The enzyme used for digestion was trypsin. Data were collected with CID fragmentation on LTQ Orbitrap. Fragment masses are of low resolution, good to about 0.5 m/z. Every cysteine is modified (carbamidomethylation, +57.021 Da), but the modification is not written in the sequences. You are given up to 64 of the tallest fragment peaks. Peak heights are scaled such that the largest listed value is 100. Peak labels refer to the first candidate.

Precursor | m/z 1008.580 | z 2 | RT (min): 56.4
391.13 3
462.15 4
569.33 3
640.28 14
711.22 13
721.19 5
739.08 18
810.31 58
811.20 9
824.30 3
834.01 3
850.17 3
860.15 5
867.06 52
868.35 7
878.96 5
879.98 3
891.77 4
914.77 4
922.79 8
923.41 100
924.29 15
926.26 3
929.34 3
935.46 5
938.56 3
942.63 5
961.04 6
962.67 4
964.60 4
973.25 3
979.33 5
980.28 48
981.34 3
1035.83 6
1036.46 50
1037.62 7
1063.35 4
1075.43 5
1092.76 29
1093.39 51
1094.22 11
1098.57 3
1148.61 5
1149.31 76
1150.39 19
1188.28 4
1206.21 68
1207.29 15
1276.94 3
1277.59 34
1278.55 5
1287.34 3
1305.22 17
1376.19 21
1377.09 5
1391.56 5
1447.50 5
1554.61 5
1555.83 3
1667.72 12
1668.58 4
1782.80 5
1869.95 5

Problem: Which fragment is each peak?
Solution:
923.41 → b9
810.31 → b8
867.06 → y7
1093.39 → y9
1036.46 → b10
980.28 → y8
1277.59 → b12
739.08 → y6
924.29 → b9 13C
640.28 → b6
711.22 → b7
1667.72 → b15
1094.22 → y9 13C
811.20 → b8 13C
1037.62 → b10 13C
1782.80 → b16
1391.56 → b13
1554.61 → b14
1869.95 → b17
721.19 → y6-H2O
1075.43 → y9-H2O
1278.55 → b12 13C
1447.50 → y13
1668.58 → b15 13C
891.77 → b16^2
981.34 → y8 13C
850.17 → y7-NH3

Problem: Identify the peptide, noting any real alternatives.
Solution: VIDKLAAVILLQNYLDSQ (high, 99%)

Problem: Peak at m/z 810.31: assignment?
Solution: The signal at m/z 810.31 is annotated b8: the first 8 residues (VIDKLAAV), charge 1+.